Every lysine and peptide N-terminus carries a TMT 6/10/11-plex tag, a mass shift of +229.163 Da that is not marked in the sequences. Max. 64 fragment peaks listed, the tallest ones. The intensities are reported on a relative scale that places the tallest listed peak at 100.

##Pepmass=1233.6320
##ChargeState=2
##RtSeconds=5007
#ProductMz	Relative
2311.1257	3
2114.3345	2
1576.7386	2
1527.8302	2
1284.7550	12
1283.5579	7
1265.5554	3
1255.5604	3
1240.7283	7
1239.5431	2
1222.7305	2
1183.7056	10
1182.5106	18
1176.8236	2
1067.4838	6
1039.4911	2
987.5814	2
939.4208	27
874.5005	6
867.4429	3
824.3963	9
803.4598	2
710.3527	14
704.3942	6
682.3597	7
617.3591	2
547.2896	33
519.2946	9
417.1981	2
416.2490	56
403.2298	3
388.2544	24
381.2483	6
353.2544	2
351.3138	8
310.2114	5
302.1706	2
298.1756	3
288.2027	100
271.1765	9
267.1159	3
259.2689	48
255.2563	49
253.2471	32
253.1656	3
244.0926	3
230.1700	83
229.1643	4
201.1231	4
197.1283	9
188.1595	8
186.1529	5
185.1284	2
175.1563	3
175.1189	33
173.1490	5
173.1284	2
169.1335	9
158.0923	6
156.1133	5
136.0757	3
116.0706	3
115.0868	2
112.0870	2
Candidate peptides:
1) WMYNDQDTPVIAVSLTDIR [99%]
Monoisotopic mass: 2465.2464 Da
Precursor error: +1.3 ppm
Share of listed intensity explained: 73%
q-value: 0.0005
Observed mass: 2465.249 Da
Order not fixed by the main ion series: P9-V10, L15-T16
Assignments: 288.2027 = y2, 230.1700 = intact tag, 416.2490 = b1, 175.1189 = y1, 547.2896 = b2, 939.4208 = b5, 388.2544 = a1, 1182.5106 = b7, 710.3527 = b3, 1284.7550 = y12, 1183.7056 = y11, 197.1283 = int. PV, 271.1765 = y2-NH3, 169.1335 = int. PV-CO, 824.3963 = b4, 519.2946 = a2, 682.3597 = a3, 1283.5579 = b8, 381.2483 = int. PVIA, 704.3942 = y6, 874.5005 = y8, 158.0923 = y1-NH3, 1067.4838 = b6, 310.2114 = int. PVI, 201.1231 = int. SL, 136.0757 = immonium Y, 1255.5604 = a8, 403.2298 = y3, 1265.5554 = b8-H2O, 298.1756 = int. TPV, 244.0926 = int. DQ, 417.1981 = int. SLTD, 173.1284 = int. SL-CO, 987.5814 = y9, 803.4598 = y7, 1527.8302 = y14, 185.1284 = int. IA, 302.1706 = int. SLT, 112.0870 = immonium R-NH3, 617.3591 = y5, 1039.4911 = a6

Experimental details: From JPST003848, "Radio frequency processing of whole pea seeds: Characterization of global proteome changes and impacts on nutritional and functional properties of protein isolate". The sample is from Lathyrus oleraceus subsp. oleraceus. Sample details: material: seed protein isolate. Digestion enzyme: trypsin. The instrument used was Q Exactive.